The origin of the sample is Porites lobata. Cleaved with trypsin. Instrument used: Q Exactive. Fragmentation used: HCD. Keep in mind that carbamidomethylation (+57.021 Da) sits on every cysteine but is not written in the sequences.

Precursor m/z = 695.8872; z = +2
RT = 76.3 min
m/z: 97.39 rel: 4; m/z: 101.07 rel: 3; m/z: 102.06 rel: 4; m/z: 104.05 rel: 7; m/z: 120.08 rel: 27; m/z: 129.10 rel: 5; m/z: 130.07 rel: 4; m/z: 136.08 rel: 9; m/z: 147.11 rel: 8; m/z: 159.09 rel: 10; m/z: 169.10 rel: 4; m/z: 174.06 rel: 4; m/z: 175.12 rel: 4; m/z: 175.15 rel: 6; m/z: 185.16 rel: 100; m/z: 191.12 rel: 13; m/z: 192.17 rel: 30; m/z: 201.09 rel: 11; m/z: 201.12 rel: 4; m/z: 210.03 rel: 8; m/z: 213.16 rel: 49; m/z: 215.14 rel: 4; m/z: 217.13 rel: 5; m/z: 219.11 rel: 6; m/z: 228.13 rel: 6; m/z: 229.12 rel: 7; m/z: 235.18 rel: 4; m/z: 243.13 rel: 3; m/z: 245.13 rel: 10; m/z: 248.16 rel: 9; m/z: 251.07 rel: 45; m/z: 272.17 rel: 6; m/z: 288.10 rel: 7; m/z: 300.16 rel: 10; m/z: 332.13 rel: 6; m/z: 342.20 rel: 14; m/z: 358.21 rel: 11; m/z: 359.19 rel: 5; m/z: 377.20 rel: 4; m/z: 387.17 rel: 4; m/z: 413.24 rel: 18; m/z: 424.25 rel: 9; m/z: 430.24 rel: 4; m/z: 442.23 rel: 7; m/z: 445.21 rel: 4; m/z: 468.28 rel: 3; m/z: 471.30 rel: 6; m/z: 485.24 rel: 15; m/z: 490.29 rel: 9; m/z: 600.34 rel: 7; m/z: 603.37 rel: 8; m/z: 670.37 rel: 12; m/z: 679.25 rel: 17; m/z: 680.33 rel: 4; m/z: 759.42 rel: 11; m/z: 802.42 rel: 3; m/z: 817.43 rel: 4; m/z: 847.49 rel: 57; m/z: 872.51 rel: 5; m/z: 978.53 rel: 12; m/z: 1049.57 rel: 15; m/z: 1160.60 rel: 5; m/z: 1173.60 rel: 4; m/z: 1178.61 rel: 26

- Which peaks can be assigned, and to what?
  y1 at 147.11; y2 at 248.16; y3 at 377.20; y4 at 490.29; y5 at 603.37; y7 at 847.49; y7^2+ at 424.25; y8 at 978.53; y9 at 1049.57; y10 at 1178.61; b2 at 213.16; b3 at 342.20; b4 at 413.24; y1-18 at 129.10; y3-18 at 359.19; y10-18 at 1160.60; a2 at 185.16; internal EA at 201.09; internal VE-28 at 201.12; internal LE-28 at 215.14; internal PF-28 at 217.13; internal VE at 229.12; internal LE at 243.13; internal PF at 245.13; internal VEA at 300.16; internal EAM at 332.13; internal PFL at 358.21; internal PFLL at 471.30; internal PFLLE at 600.34; imm E at 102.06; imm M at 104.05; imm F at 120.08

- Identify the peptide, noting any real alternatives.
  1) LVEAMPFLLETK (99%)